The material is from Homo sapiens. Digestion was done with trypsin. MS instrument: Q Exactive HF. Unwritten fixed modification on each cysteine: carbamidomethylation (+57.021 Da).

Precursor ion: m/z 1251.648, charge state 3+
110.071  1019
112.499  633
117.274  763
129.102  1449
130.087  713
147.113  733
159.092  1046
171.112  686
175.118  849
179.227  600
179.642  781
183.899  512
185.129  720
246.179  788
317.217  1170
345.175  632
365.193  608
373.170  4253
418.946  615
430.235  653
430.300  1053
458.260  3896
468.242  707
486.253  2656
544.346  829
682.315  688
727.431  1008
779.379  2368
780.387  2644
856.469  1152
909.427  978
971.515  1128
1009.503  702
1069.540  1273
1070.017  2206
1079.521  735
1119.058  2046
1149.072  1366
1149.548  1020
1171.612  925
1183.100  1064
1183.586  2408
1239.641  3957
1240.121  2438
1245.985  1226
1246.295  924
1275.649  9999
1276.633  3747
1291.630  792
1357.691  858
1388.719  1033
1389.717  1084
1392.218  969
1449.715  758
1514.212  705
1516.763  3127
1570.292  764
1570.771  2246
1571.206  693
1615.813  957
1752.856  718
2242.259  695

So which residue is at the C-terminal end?
Lysine (K).

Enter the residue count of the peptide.
34 residues.

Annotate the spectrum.
147.113 is y1 +K, 246.179 is y2 +V, 317.217 is y3 +A, 430.300 is y4 +L, 544.346 is y5 +N, 1275.649 is y12, 1388.719 is y13 +L, 1516.763 is y14 +Q, 1149.072 is y21 2+, 1291.630 is y23 2+ +WV, 1570.292 is y28 2+, 171.112 is b2 +LG, 373.170 is b4 +SD, 486.253 is b5 +I, 727.431 is b7 +KL, 856.469 is b8 +E, 971.515 is b9 +D, 1171.612 is b11 +SL, 1357.691 is b12 +W, 1069.540 is b19 2+, 1119.058 is b20 2+ +V, 1183.100 is b21 2+ +Q, 1239.641 is b22 2+ +L, 129.102 is y1-H2O, 130.087 is y1-NH3, 468.242 is b5-H2O, 345.175 is a4, 458.260 is a5, 1245.985 is p-NH3 3+, 185.129 is int LA, 365.193 is int QHV, 110.071 is immonium H, 159.092 is immonium W, 1389.717 is y13 M+1

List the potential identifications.
LGSDIKLEDSLWVSLTDQHVQLPMAMTAENLAVK (99%)

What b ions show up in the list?
b2, b4, b5, b7, b8, b9, b11, b12, b19, b20, b21 and b22.

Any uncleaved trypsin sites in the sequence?
n = 1; after K6.

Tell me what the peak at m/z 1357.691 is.
The ion observed at m/z 1357.691 is b12. It represents the first 12 residues (LGSDIKLEDSLW), charge 1+.